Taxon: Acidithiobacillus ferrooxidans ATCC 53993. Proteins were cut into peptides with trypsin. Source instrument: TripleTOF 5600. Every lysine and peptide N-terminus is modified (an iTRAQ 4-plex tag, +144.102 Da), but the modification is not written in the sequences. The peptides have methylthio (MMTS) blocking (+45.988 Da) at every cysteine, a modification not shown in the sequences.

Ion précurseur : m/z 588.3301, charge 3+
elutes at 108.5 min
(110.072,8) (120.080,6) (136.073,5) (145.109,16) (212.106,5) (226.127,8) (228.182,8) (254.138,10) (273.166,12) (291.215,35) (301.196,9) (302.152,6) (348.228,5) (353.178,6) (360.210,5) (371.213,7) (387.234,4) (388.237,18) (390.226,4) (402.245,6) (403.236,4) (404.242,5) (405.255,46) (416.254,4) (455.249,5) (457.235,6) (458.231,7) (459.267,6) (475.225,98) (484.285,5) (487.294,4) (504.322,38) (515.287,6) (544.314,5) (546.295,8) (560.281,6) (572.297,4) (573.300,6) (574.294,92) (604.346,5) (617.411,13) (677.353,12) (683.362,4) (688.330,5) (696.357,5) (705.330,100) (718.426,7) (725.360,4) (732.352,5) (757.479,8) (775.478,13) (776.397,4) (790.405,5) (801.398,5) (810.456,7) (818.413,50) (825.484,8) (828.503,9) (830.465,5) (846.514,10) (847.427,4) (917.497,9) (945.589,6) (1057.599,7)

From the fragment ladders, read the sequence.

The precursor at m/z 588.3301, charge 3+, has a neutral mass of 1761.968 Da.

The y-ion series, read from the C-terminus, with a start of 19.018 (water plus a proton):
y1 291.215: +272.197 = K(+144.10)
y2 405.255: +114.040 = N
y3 504.322: +99.067 = V
y4 617.411: +113.089 = L/I
y6 775.478: +158.067 = a mass that would fit A + S, or G + T
y7 846.514: +71.036 = A
y8 945.589: +99.075 = V
Mass difference, last y ion to MH+: 817.39 = a gap of unknown composition

b-ion ladder, read starting at the N-terminus, from a single proton (1.007):
b1 273.166: +272.159 = Q with the terminal +144.10
b3 475.225: +202.059 = a mass that would fit A + M, or D + S
b4 574.294: +99.069 = V
b5 705.330: +131.036 = M
b6 818.413: +113.083 = L/I
b7 917.497: +99.084 = V

What the steps support is Q(202.059 Da)VMLVA(158.067 Da)LVNK; they leave the rest open. Mass does not tell L from I, so L stands for either.

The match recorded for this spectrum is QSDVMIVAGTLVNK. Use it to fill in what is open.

Gap 202.059 -> SD (202.059)
Gap 158.067 -> GT (158.069)
Its calculated mass is 1761.990 Da, and the precursor gives 1761.968.

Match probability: 0.99
Assigned peaks:
m/z 291.22: y1
m/z 405.26: y2
m/z 504.32: y3
m/z 617.41: y4
m/z 775.48: y6
m/z 388.24: y6²⁺
m/z 846.51: y7
m/z 945.59: y8
m/z 273.17: b1
m/z 475.23: b3
m/z 574.29: b4
m/z 705.33: b5
m/z 818.41: b6
m/z 917.50: b7
m/z 487.29: y3-NH3
m/z 757.48: y6-H2O
m/z 828.50: y7-H2O
m/z 801.40: b6-NH3
m/z 546.30: a4
m/z 145.11: tag ion